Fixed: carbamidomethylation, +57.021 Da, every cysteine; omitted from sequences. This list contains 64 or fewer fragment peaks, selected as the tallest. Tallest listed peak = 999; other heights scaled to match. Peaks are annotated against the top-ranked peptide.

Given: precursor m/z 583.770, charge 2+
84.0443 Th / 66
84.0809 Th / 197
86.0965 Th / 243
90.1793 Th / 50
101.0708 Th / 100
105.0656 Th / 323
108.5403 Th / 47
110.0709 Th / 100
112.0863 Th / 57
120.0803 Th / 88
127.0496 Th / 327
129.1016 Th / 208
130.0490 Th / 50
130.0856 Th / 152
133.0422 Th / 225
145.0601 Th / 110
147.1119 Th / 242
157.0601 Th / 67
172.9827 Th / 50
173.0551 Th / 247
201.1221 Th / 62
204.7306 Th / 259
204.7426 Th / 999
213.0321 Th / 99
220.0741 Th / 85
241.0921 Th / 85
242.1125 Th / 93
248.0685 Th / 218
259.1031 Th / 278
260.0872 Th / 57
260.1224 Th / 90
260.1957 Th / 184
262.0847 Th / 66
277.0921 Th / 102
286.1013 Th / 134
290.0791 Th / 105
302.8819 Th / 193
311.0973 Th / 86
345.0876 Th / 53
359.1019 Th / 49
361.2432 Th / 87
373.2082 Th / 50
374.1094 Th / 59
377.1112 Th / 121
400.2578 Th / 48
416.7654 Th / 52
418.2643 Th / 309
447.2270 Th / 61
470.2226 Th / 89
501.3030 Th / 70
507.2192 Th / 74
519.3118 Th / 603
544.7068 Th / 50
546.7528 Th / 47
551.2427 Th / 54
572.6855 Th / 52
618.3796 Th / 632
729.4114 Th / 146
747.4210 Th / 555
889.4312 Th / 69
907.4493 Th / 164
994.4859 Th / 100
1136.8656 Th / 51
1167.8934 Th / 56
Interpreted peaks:
618.3796  y6
519.3118  y5
747.4210  y7
418.2643  y4
173.0551  b2
86.0965  imm(L/I)
147.1119  y1
133.0422  imm(C(cam))
248.0685  int SC
129.1016  y1-18
84.0809  imm(K-17)
260.1957  y2
907.4493  y8
130.0856  y1-17
729.4114  y7-18
377.1112  int SCE
145.0601  a2
290.0791  int CE
994.4859  y9
242.1125  int TGT-18
260.1224  int TGT
361.2432  y3
220.0741  int SC-28
501.3030  y5-18
262.0847  int CE-28
84.0443  imm(E-18)
201.1221  int VT
260.0872  b3
373.2082  int TGTI
359.1019  int SCE-18
400.2578  y4-18
Peptide candidates:
  GDSCEVTGTIK - confident, 99%
PTMs: only the fixed ones
Molecular formula: C46H79N13O20S
Calculated monoisotopic mass: 1165.5285 Da
Cleavages seen: 9 of 10
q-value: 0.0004
Protein match: Titin (Ttn, A2ASS6)
Position in protein: 30126-30136
Taxon: Mus musculus
Residues whose order the peaks leave open: G1-D2

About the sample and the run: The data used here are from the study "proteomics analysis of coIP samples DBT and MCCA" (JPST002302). The sample derives from Mus musculus. Recorded for this sample: genotype: wild type; treatment: anti-DBT antibody pull-down. The protease used was trypsin. Instrument = Q Exactive; fragmentation = HCD.